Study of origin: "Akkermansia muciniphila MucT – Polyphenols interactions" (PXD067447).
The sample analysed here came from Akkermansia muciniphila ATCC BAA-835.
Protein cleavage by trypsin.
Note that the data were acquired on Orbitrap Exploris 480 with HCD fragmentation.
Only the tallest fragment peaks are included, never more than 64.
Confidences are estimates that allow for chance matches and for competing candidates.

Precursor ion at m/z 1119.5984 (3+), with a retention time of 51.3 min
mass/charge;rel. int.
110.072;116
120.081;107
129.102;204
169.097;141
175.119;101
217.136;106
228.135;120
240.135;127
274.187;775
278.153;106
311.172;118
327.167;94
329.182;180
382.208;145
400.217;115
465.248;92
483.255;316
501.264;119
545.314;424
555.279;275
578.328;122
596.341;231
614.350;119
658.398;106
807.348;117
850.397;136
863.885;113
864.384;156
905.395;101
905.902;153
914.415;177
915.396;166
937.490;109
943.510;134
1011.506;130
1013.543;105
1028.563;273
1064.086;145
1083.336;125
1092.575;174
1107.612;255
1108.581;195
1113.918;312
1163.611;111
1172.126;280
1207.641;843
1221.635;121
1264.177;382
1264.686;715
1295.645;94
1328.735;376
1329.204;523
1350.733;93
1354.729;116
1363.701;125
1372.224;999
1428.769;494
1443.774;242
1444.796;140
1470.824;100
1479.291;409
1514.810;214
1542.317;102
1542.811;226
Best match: GGLTATLSEIAESAGLTVKLNEMSIPVREDVR
Confidence in the match: strong
Mods: none; Molecular formula: C143H246N40O50S; Calculated monoisotopic mass: 3355.7657 Da; Matched intensity: 59%; Backbone bonds with an ion: 13 of 31; Taxon: Akkermansia muciniphila; Residues whose order the peaks leave open: G1-L3, S8-E9, G15-D30
Peak labels:
y1 175.119
y2 274.187
y18^2 1028.563
y19^2 1064.086
y20^2 1107.612
y21^2 1172.126
y22^2 1207.641
y23^2 1264.177
y25^2 1372.224
y26^2 1428.769
y27^2 1479.291
y28^2 1514.810
b3 228.135
b4 329.182
b5 400.217
b6 501.264
b7 614.350
b10 943.510
b30^2 1542.317
y21-NH3^2 1163.611
y25-NH3^2 1363.701
b4-H2O 311.172
b5-H2O 382.208
b6-H2O 483.255
b7-H2O 596.341
parent-NH3^3 1113.918
y23^2 13C 1264.686
b30^2 13C 1542.811